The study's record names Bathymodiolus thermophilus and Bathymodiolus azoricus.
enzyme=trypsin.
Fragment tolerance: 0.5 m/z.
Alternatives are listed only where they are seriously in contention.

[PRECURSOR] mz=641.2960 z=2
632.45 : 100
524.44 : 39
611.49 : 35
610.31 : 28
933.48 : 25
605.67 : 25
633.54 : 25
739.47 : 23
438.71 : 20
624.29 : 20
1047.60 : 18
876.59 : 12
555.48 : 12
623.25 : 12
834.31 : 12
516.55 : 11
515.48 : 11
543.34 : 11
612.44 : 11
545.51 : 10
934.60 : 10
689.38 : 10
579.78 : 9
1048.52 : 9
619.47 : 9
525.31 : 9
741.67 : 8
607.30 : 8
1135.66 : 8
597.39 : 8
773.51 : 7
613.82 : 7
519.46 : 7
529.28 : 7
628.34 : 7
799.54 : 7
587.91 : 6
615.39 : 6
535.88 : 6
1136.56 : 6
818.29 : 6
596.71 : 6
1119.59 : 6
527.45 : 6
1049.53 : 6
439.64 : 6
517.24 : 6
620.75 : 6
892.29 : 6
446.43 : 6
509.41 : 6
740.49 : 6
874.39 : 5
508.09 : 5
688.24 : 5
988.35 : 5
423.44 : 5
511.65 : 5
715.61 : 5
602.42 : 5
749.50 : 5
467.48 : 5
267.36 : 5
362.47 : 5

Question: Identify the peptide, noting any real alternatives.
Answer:
1. AYNGHETTGGFK (prob. 99%)

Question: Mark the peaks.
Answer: 438.71 y8^2, 467.48 y9^2, 509.41 y5, 524.44 y10^2, 543.34 b5, 610.31 y6, 632.45 prec-H2O^2, 739.47 y7, 740.49 y7 13C, 773.51 b7, 874.39 b8, 876.59 y8, 933.48 y9, 934.60 y9 13C, 1047.60 y10, 1048.52 y10 13C, 1135.66 b11, 1136.56 b11 13C

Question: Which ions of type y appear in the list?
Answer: y5, y6, y7, y8, y9 and y10.

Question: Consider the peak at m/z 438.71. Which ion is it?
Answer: m/z 438.71 corresponds to y8^2, i.e. the last 8 residues (HETTGGFK), charge 2+.

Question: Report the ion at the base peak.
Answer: The signal at m/z 632.45 is annotated prec-H2O^2: the whole peptide after loss of water.